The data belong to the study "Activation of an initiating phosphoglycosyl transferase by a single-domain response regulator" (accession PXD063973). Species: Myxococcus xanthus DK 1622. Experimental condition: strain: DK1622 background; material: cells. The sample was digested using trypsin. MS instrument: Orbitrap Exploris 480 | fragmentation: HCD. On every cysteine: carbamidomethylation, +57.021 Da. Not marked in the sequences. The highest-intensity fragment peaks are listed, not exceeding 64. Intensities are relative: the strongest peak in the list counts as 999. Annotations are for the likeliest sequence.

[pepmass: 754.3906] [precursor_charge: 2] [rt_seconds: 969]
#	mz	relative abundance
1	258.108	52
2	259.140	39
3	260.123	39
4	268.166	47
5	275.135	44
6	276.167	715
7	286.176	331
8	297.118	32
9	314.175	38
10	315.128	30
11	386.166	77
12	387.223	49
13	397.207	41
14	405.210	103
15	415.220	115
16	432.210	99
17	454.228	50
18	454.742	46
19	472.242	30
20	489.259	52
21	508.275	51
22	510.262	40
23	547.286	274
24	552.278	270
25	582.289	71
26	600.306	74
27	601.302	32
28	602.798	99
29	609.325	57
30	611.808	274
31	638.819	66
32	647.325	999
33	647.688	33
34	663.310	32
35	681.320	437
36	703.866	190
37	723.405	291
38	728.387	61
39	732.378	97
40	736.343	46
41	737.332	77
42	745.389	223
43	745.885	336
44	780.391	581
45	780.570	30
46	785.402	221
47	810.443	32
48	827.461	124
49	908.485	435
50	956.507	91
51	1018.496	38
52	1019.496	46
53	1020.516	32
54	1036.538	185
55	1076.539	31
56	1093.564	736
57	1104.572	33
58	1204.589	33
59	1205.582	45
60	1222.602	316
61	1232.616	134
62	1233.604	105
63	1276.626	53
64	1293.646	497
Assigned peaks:
mz,ion
258.108,int(AEG)
259.140,y2-NH3
268.166,b3-H2O
276.167,y2
286.176,b3
297.118,int(EGQ-H2O)
315.128,int(EGQ)
386.166,int(AEGQ)
387.223,a4
397.207,b4-H2O
405.210,y3
415.220,b4
454.228,b5-H2O
454.742,y7^2
472.242,b5
510.262,y8-NH3^2
547.286,y9^2
552.278,y4
582.289,b6-H2O
602.798,y10-H2O^2
611.808,y10^2
638.819,y11-NH3^2
647.325,y11^2
663.310,y5-H2O
681.320,y5
703.866,y12^2
728.387,b7
745.389,p-H2O^2
745.885,p-NH3^2
780.391,y6
810.443,b8-NH3
827.461,b8
908.485,y7
956.507,b9
1036.538,y8
1076.539,y9-NH3
1093.564,y9
1204.589,y10-H2O
1205.582,y10-NH3
1222.602,y10
1232.616,b11
1276.626,y11-NH3
1293.646,y11
Best hit: TLAEGQKVEFETR
Probability correct: 0.99
Other candidates: none in contention
Mods: none
Error: -0.8 ppm
Matched intensity: 85%
Bonds covered: 11 of 12
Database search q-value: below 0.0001
Observed mass: 1506.767 Da
Residues the ladder does not order: T12-R13